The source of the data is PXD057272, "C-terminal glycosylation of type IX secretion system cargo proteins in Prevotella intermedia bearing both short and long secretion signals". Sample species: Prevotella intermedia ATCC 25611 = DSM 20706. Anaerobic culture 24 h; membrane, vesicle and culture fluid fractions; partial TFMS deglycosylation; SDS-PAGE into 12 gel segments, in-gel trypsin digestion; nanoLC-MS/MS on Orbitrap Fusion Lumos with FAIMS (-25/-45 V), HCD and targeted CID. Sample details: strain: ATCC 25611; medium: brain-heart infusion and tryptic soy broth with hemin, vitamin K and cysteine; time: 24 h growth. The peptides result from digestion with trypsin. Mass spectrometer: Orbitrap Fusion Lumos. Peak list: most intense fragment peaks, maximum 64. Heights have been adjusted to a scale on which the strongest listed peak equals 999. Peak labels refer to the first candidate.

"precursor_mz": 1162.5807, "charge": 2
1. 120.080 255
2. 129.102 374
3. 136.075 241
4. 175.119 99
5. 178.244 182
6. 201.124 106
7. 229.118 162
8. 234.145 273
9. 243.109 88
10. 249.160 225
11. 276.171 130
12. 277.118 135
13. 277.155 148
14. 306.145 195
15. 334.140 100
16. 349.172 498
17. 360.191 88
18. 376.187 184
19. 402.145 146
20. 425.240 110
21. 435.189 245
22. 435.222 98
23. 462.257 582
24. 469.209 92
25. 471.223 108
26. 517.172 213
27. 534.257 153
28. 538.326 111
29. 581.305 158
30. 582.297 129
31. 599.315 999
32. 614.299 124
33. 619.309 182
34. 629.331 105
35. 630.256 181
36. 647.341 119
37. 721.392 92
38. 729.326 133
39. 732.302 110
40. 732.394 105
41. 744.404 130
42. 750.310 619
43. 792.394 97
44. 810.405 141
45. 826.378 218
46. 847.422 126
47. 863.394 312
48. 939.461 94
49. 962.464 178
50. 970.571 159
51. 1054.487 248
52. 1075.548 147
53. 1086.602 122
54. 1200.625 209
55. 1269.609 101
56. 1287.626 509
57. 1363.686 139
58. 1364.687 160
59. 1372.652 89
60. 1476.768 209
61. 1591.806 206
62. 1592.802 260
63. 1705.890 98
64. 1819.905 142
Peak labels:
120.080 → imm F
129.102 → y1-H2O
136.075 → imm Y
201.124 → EV-CO internal
229.118 → EV internal
234.145 → y2
249.160 → a2
277.118 → FE internal
277.155 → b2
306.145 → TGF internal
334.140 → GFE internal
349.172 → y3
360.191 → b3-H2O
376.187 → FEV internal
402.145 → IC[Trioxidation]H internal
425.240 → PDLV internal
435.189 → TGFE internal
435.222 → b4
462.257 → y4
517.172 → C[Trioxidation]HLD internal
538.326 → PDLVI internal
581.305 → y5-H2O
582.297 → b5
599.315 → y5
732.302 → y6-H2O
750.310 → y6
792.394 → b7-H2O
810.405 → b7
863.394 → y7
962.464 → y8
1075.548 → y9
1269.609 → y11-H2O
1287.626 → y11
Likeliest peptide: YLTGFEVLNPDLVIC[Trioxidation]HLDSK - probable
Mods: trioxidation on C15 | Cleavages seen: 13 of 19 | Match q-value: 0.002 | Source protein: DNA-directed RNA polymerase subunit alpha (rpoA, A0A2G8I966) | Protein's organism: Prevotella intermedia | Precursor neutral mass: 2323.147 Da